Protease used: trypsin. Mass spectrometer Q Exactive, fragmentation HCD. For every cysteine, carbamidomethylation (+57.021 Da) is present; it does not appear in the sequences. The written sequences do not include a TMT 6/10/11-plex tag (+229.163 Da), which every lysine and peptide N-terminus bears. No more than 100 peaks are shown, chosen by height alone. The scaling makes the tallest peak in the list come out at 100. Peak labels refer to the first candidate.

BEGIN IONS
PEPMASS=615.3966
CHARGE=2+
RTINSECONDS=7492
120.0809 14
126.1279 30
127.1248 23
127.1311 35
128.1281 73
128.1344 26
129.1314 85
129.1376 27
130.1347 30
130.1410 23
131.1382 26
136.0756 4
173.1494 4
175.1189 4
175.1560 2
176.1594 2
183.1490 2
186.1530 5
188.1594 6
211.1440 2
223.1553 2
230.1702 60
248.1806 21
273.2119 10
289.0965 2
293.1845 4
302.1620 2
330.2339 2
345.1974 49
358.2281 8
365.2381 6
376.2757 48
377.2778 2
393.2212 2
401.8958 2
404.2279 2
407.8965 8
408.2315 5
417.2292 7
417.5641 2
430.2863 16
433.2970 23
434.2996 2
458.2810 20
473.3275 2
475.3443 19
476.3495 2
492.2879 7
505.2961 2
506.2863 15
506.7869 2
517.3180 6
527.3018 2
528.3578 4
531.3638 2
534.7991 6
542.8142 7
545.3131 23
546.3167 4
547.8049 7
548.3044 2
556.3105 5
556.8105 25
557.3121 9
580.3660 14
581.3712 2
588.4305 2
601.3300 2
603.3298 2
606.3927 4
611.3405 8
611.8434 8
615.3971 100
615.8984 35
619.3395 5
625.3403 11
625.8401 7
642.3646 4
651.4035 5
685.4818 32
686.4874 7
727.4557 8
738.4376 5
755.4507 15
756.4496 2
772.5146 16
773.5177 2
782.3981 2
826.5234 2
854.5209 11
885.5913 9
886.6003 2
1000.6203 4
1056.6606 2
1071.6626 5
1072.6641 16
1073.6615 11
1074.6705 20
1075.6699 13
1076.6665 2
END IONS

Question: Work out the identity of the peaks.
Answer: 376.2757 is y1 +K; 475.3443 is y2 +V; 588.4305 is y3 +I; 685.4818 is y4 +P; 772.5146 is y5 +S; 885.5913 is y6 +I; 345.1974 is b1 +D; 458.2810 is b2 +I; 545.3131 is b3 +S; 642.3646 is b4 +P; 755.4507 is b5 +I; 854.5209 is b6 +V; 527.3018 is b3-H2O; 430.2863 is a2; 517.3180 is a3; 727.4557 is a5; 826.5234 is a6; 606.3927 is prec-H2O^2+; 615.3971 is prec^2+; 230.1702 is intact tag; 126.1279 is reporter; 127.1248 is reporter; 127.1311 is reporter; 128.1281 is reporter; 128.1344 is reporter; 129.1314 is reporter; 129.1376 is reporter; 130.1347 is reporter; 130.1410 is reporter; 131.1382 is reporter; 377.2778 is y1 iso1; 476.3495 is y2 iso1; 546.3167 is b3 iso1; 615.8984 is prec^2+ iso1; 686.4874 is y4 iso1; 756.4496 is b5 iso1; 773.5177 is y5 iso1; 886.6003 is y6 iso1

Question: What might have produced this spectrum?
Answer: DISPIVK
Posterior probability: 99%

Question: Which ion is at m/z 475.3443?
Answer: The identity of the m/z 475.3443 peak is y2: the last 2 residues (VK), charge 1+.

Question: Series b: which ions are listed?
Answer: b1, b2, b3, b4, b5 and b6.